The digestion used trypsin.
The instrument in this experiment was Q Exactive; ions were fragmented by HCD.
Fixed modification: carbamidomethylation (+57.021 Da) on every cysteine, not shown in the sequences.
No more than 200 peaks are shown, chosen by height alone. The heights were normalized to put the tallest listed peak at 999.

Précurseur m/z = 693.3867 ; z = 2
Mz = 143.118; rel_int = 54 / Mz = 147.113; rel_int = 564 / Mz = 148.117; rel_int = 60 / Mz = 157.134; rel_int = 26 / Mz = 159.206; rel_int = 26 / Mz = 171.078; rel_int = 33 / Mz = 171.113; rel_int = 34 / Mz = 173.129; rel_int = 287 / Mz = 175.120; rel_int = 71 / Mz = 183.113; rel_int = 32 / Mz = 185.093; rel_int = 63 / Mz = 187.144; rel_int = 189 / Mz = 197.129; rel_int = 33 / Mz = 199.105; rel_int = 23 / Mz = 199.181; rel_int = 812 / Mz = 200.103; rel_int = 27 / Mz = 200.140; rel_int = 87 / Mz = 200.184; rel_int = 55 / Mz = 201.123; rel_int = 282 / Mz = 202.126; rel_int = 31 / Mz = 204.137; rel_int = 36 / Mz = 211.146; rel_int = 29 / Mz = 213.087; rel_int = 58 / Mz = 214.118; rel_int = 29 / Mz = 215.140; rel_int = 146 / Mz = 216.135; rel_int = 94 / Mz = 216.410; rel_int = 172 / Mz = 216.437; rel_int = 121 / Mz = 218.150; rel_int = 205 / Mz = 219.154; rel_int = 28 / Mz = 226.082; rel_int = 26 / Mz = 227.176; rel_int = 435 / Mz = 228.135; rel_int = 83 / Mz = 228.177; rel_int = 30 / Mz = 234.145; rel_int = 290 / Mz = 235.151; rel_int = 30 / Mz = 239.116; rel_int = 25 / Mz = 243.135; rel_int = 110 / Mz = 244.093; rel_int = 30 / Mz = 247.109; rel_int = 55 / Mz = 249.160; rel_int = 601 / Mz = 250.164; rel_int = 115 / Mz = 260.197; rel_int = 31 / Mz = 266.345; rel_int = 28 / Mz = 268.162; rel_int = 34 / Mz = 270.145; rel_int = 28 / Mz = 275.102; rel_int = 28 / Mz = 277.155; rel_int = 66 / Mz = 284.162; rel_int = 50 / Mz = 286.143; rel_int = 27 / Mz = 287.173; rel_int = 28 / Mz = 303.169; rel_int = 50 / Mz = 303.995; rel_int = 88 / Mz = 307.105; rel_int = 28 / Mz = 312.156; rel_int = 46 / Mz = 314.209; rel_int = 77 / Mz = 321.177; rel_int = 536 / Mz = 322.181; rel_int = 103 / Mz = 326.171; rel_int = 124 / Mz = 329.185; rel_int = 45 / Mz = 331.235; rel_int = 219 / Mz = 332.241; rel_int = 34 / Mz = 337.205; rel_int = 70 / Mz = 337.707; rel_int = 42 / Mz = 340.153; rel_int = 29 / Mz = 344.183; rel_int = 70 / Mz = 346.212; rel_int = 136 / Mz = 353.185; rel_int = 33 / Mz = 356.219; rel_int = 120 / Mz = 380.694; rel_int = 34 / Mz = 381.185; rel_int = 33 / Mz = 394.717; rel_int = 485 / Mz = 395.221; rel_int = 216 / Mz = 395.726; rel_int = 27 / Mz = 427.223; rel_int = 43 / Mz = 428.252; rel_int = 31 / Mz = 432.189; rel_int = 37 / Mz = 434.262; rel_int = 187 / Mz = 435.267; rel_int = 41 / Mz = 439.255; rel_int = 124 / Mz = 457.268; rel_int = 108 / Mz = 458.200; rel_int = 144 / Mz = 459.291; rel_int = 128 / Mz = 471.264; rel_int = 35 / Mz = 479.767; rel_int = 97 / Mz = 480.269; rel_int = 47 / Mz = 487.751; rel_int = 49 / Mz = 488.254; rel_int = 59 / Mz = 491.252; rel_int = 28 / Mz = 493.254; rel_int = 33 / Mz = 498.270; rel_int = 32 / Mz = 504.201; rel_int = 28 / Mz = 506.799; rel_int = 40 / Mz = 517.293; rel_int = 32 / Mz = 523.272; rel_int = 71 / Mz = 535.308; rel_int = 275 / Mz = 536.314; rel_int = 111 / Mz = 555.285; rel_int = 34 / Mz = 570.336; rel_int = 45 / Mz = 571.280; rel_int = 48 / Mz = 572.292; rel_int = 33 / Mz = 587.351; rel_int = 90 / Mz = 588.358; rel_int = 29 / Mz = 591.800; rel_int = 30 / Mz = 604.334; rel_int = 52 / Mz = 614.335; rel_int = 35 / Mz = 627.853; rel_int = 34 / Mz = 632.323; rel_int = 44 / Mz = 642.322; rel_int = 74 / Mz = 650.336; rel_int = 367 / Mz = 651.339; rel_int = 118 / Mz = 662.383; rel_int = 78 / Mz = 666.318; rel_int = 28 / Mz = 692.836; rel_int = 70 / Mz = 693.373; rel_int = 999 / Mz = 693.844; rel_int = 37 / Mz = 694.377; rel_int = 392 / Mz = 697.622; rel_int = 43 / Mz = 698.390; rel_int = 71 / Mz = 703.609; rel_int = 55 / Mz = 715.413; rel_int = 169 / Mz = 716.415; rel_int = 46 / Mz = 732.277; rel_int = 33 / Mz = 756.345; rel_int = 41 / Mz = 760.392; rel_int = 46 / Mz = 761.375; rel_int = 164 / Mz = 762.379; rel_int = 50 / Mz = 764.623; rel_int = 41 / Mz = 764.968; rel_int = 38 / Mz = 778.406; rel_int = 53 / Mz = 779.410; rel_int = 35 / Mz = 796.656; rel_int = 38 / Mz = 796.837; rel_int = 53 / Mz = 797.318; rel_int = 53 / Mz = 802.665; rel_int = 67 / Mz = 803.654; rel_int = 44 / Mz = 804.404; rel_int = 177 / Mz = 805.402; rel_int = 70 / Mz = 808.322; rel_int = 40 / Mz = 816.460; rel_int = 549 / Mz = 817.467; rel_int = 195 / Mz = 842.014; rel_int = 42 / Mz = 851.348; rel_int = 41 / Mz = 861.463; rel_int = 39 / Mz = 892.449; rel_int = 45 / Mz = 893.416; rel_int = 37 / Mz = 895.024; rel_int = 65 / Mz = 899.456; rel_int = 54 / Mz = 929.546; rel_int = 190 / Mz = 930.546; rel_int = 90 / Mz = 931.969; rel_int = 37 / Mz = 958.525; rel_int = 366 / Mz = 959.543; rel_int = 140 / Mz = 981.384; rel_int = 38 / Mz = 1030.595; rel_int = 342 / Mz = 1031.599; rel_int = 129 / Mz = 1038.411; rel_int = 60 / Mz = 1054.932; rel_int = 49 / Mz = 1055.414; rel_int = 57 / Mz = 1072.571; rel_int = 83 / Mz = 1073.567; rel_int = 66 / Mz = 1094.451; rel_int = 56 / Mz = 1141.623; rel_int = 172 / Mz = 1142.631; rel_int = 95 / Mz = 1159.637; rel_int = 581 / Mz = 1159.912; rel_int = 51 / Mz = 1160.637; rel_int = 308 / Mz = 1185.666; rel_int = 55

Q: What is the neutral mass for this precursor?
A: Mass (neutral) 1384.759 Da, computed as (m/z − 1.00728) × 2.

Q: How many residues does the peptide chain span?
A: Residues: 13.

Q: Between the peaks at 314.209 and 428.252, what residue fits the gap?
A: The gap amounts to 114.043; the matching residue is asparagine (N) at residue mass 114.043.

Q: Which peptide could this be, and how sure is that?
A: TVLNPSAVIQESK (confidence 0.99)

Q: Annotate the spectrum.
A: y1 = 147.113, y2 = 234.145, y4 = 491.252, y5 = 604.334, y8 = 861.463, y9 = 958.525, y9^2 = 479.767, y10 = 1072.571, y11 = 1185.666, b2 = 201.123, b3 = 314.209, b4 = 428.252, y2-H2O = 216.135, b2-H2O = 183.113, a2 = 173.129, y1 13C = 148.117, b2 13C = 202.126, y2 13C = 235.151, y9^2 13C = 480.269, y10 13C = 1073.567
Likely co-fragmented peptide: IIETLTQQLQAK (2+), giving y2 = 218.150, b2 = 227.176, y3 = 346.212, b3 = 356.219, b4 = 457.268, y5 = 587.351, y6 = 715.413, y7 = 816.460, y8 = 929.546, y9 = 1030.595, y10 = 1159.637